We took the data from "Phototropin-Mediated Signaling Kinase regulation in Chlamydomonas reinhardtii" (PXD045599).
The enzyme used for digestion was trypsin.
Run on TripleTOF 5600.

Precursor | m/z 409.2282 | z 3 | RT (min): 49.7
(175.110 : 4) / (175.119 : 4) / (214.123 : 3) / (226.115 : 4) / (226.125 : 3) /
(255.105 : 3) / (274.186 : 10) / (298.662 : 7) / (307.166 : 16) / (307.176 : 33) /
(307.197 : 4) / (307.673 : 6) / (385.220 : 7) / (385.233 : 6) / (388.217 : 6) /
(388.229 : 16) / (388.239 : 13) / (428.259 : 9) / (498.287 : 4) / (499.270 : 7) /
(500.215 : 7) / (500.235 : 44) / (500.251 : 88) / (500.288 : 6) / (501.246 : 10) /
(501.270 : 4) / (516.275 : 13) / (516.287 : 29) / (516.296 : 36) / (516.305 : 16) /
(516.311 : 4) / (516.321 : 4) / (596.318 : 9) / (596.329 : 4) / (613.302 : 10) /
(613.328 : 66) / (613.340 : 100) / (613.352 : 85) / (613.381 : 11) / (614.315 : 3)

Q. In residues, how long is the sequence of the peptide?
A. 10 residues in total.

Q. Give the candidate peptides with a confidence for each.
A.
1) RDLDLPQNVR (0.99)

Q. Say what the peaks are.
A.
y1 175.119
b2-NH3 255.105
y2 274.186
y5-NH3^2 298.662
b5^2 307.166
y5^2 307.176
b3 385.220
y3 388.229
y4-NH3 499.270
b4 500.251
y4 516.287
y5-NH3 596.318
b5 613.328
y5 613.340

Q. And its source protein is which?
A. Oxygen-evolving enhancer protein 3, chloroplastic (PSBQ, P12852), residues 75 to 84.

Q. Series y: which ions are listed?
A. y1, y2, y3, y4 and y5.

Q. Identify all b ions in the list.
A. b3, b4 and b5.

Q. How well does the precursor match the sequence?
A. The mass error is +4.3 ppm, as the calculated m/z is 409.2264.